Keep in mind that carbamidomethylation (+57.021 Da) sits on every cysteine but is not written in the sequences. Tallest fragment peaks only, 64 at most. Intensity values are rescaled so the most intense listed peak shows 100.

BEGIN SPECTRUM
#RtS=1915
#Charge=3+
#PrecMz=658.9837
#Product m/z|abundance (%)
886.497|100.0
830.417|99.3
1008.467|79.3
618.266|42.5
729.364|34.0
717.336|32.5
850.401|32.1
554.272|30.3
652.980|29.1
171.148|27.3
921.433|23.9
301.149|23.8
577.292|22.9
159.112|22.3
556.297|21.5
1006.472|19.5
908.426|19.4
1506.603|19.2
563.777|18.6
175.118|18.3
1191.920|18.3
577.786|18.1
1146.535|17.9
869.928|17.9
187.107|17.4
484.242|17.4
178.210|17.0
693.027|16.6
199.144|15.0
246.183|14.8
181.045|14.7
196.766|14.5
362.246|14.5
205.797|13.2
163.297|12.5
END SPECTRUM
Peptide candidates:
  MRSQDVLHSAYMPHFR	almost certain
Modified residues: none
Chemical formula: C86H131N27O23S2
Precursor mass error: -3.0 ppm
Cleavages seen: 8 of 15
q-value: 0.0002
From protein: cytochrome-c oxidase (Fjoh_1640, A5FJE3)
Neutral mass: 1973.929 Da
What each peak is: 175.118 = y1, 484.242 = b8^2, 554.272 = b10-H2O^2, 556.297 = y4, 618.266 = b5, 652.980 = precursor-H2O^3, 717.336 = b6, 830.417 = b7, 850.401 = y6, 921.433 = y7, 1008.467 = y8

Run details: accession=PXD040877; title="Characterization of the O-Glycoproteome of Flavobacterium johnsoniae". Sampled organism(s): Flavobacterium johnsoniae UW101. Experimental condition: strain: UW101; extract: SDS-PAGE gel bands, trypsin digest. The digesting enzyme was trypsin. Acquired on Orbitrap Fusion Lumos.